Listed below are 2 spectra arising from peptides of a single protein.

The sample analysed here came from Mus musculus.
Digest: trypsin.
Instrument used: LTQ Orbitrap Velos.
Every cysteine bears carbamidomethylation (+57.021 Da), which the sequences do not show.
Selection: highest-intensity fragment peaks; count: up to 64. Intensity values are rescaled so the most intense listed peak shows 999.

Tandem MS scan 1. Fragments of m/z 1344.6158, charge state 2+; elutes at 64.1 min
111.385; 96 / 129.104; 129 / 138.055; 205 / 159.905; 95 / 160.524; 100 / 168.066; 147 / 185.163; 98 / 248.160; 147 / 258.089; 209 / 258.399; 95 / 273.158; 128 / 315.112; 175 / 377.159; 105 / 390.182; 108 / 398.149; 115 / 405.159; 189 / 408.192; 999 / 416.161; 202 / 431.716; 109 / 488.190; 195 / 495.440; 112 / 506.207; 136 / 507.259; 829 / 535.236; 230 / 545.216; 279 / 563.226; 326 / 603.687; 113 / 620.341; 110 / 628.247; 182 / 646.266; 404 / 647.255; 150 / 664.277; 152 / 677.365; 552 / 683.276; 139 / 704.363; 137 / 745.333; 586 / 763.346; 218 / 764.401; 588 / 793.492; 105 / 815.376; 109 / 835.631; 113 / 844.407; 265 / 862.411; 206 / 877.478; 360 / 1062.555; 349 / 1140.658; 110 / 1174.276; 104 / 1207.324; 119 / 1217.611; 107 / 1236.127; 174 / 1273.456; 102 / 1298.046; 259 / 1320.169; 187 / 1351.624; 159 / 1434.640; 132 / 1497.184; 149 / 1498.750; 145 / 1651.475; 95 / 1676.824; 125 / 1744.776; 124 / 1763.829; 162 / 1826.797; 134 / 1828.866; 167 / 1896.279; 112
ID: TGPCFTVVSNQM(ox)CQGQLSGIVCTK
Match confidence: 99%
Annotation: 129.104 = y1-H2O; 248.160 = y2; 258.089 = int PC; 315.112 = int GPC; 390.182 = y3-H2O; 398.149 = b4-H2O; 405.159 = int PCF; 408.192 = y3; 416.161 = b4; 506.207 = int PCFT; 507.259 = y4; 535.236 = a5; 545.216 = b5-H2O; 563.226 = b5; 620.341 = y5; 646.266 = b6-H2O; 664.277 = b6; 677.365 = y6; 745.333 = b7-H2O; 763.346 = b7; 764.401 = y7; 844.407 = b8-H2O; 862.411 = b8; 877.478 = y8; 1062.555 = y10; 1826.797 = y16

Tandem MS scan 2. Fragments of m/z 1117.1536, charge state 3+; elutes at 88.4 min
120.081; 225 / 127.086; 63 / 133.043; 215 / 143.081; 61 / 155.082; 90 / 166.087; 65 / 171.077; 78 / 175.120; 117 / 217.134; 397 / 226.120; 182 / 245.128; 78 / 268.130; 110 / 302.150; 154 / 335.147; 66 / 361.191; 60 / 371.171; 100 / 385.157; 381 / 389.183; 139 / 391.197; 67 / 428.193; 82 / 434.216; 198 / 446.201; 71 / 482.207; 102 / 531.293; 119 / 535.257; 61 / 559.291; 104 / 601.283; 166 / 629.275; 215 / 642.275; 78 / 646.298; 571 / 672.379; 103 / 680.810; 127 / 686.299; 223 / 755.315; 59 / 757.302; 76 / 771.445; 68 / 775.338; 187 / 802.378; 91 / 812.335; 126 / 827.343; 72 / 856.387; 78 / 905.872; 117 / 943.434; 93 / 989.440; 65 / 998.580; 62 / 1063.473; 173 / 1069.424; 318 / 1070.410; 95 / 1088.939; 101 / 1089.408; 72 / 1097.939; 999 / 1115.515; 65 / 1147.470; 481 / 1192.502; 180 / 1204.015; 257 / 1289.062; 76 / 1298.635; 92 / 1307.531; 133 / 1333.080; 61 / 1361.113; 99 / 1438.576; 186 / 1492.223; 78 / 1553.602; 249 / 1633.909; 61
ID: (pyro)-QICPFGSGIIVGPDDSAVDMDECKEPDVCR
Match confidence: 99%
Annotation: 120.081 = immonium F; 127.086 = int GP-CO; 133.043 = immonium C(cam); 155.082 = int GP; 175.120 = y1; 217.134 = int PF-CO; 245.128 = int PF; 302.150 = int PFG; 335.147 = y2; 385.157 = b3; 389.183 = int PFGS; 434.216 = y3; 446.201 = int PFGSG; 482.207 = b4; 559.291 = int PFGSGI; 601.283 = a5; 629.275 = b5; 646.298 = y5; 686.299 = b6; 755.315 = b7-H2O; 775.338 = y6; 812.335 = b8-H2O; 905.872 = y15++; 943.434 = b9; 1063.473 = y8; 1069.424 = y18++; 1088.939 = y19-H2O++; 1089.408 = y19-NH3++; 1097.939 = y19++; 1147.470 = y20++; 1192.502 = y9; 1204.015 = y21++; 1289.062 = y23++; 1307.531 = y10; 1361.113 = y25++; 1438.576 = y11; 1553.602 = y12

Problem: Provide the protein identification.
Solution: Fibrillin-1 (Fbn1, Q61554).